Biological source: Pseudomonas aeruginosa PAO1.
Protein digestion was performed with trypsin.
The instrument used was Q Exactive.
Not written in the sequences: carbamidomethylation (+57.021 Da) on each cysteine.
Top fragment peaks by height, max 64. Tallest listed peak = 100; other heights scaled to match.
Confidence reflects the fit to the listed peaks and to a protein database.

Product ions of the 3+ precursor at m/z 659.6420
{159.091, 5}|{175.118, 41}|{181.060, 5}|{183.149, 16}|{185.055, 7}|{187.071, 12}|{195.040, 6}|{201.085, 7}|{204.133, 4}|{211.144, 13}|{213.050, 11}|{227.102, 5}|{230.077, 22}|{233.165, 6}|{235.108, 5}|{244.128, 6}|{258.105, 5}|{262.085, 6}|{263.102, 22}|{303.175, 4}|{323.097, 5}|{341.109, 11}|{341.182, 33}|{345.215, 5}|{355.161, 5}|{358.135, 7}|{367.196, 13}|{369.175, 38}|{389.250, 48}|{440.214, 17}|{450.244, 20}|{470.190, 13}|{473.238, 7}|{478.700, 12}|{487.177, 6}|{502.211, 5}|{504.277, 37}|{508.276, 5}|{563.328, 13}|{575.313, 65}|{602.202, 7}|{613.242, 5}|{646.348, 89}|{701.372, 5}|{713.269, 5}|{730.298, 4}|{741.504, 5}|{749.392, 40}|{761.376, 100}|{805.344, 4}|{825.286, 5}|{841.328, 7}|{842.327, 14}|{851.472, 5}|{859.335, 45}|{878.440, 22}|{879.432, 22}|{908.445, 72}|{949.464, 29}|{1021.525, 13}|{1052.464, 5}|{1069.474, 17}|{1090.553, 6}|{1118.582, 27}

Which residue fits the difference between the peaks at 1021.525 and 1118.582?
Peak-to-peak difference 97.057; matches proline (P), residue mass 97.053.

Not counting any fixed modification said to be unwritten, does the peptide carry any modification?
Negative.

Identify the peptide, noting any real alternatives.
DNQEDKEPLFDAADTLR (confident, 99%)

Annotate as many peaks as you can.
- 761.38: y7
- 646.35: y6
- 908.45: y8
- 575.31: y5
- 389.25: y3
- 859.34: b7
- 175.12: y1
- 504.28: y4
- 1118.58: y10
- 230.08: b2
- 263.10: FD internal
- 1069.47: b9
- 183.15: PL-CO internal
- 1021.53: y9
- 211.14: PL internal
- 470.19: b8-NH3^2+
- 187.07: DA internal
- 478.70: b8^2+
- 213.05: b2-NH3
- 341.11: b3-NH3
- 473.24: PLFD internal
- 841.33: b7-H2O
- 602.20: b5
- 358.14: b3
- 244.13: y4-NH3^2+
- 487.18: b4
- 235.11: FD-CO internal
- 713.27: b6-NH3
- 227.10: EP internal
- 502.21: EDKE internal
- 258.11: QE internal
- 730.30: b6